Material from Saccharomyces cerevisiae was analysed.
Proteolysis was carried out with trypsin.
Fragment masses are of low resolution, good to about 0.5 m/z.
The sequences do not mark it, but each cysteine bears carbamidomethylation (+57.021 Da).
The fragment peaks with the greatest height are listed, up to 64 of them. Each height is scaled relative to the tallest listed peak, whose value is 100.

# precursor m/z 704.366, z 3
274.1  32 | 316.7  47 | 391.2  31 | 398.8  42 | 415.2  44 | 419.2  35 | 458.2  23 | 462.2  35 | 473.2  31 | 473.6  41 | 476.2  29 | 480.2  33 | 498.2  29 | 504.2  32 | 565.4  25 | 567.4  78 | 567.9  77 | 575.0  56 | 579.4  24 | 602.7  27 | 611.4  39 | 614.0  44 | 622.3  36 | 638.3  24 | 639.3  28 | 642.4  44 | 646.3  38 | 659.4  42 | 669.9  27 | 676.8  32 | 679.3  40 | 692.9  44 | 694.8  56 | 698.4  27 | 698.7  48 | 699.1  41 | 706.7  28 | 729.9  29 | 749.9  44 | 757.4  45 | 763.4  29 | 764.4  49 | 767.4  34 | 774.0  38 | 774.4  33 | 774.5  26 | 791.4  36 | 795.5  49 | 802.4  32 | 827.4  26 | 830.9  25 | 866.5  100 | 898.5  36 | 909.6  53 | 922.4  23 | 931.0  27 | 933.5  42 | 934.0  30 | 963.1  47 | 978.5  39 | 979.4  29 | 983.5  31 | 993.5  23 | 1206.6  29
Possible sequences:
1. GESYAGHYIPQIAHEIVVK (firm, 99%)
Elemental formula: C97H147N25O28 | Calculated mass: 2110.0847 Da | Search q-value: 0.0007 | Species: Saccharomyces cerevisiae | Peptide ends: one end was not made by the enzyme | Order not shown by the fragments: G1-E2, Y4-A5, H7-I9, P10-Q11, A13-E15, I16-V17, V18-K19
Assignments: 567.4 = y10(2+), 795.5 = y7, 698.7 = p-18(3+), 963.1 = y17(2+), 933.5 = b17(2+), 978.5 = b9, 774.0 = y13(2+), 274.1 = b3, 802.4 = y14(2+), 979.4 = b9 iso1, 602.7 = b11(2+), 827.4 = b15(2+), 565.4 = b6, 458.2 = y4